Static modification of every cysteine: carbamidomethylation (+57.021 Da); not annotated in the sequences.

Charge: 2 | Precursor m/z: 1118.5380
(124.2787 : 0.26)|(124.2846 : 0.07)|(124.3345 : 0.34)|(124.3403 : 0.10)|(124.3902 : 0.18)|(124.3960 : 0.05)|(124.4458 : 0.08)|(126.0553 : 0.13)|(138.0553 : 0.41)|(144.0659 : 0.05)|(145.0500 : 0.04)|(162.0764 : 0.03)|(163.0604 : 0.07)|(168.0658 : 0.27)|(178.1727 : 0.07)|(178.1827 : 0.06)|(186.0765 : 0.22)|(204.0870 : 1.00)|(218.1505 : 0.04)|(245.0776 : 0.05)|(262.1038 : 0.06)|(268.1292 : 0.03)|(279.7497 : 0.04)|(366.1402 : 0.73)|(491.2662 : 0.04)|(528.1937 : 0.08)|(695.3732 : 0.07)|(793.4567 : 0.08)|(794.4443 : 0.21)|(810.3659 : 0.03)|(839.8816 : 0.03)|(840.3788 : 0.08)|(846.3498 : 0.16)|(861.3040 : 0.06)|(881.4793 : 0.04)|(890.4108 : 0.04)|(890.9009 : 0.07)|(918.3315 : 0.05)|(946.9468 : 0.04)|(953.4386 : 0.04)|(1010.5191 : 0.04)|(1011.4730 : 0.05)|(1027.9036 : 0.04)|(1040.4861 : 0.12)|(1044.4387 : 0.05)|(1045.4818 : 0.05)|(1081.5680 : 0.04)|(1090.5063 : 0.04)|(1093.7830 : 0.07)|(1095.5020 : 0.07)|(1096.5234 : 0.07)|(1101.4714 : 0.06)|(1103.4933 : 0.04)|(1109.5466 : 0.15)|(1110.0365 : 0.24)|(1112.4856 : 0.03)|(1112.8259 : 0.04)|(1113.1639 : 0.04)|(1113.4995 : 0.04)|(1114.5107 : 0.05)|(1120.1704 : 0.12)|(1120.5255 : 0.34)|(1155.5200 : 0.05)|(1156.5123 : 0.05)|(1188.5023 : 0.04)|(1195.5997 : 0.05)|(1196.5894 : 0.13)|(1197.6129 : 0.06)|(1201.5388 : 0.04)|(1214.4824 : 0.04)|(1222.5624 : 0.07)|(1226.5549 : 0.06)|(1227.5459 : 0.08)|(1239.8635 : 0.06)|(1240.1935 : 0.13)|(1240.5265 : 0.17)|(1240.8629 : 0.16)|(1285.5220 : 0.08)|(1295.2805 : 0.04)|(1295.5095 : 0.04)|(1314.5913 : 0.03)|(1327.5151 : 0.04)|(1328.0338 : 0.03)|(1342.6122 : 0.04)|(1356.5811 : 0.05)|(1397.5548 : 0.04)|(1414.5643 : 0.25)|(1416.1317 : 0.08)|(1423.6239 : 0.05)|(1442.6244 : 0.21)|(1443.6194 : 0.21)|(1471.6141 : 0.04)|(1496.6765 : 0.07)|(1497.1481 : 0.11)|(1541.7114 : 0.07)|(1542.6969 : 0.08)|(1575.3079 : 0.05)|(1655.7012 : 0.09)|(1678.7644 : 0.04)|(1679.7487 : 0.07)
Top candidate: TLQ[+0.9840]ITHVSEADSGNYQCIAK
Certainty: firm, 98%
Other possibilities: none close
Mods: deamidation on Q3
Theoretical neutral mass: 2235.0478 Da
Error: +6.1 ppm
Bonds covered: 14 of 19
Taxon: Mus musculus
Measured neutral mass: 2235.061 Da
Order not fixed by the main ion series: T1-L2, G13-Q16, C17-I18
Identified fragments: 218.1505 [y2] | 491.2662 [y4] | 695.3732 [b6] | 794.4443 [b7] | 839.8816 [y15++] | 881.4793 [b8] | 890.4108 [y16++] | 946.9468 [y17++] | 953.4386 [y8] | 1010.5191 [b9] | 1011.4730 [y18++] | 1040.4861 [y9] | 1045.4818 [b19++] | 1081.5680 [b10] | 1109.5466 [parent-H2O++] | 1110.0365 [parent-NH3++] | 1155.5200 [y10] | 1196.5894 [b11] | 1226.5549 [y11] | 1442.6244 [y13] | 1443.6194 [y13 isotope] | 1541.7114 [y14] | 1678.7644 [y15]

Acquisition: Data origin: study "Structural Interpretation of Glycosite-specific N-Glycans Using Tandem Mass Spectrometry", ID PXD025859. Cleavage enzyme: trypsin. The fragmentation method was HCD, and the measurements were made on Orbitrap Fusion Lumos.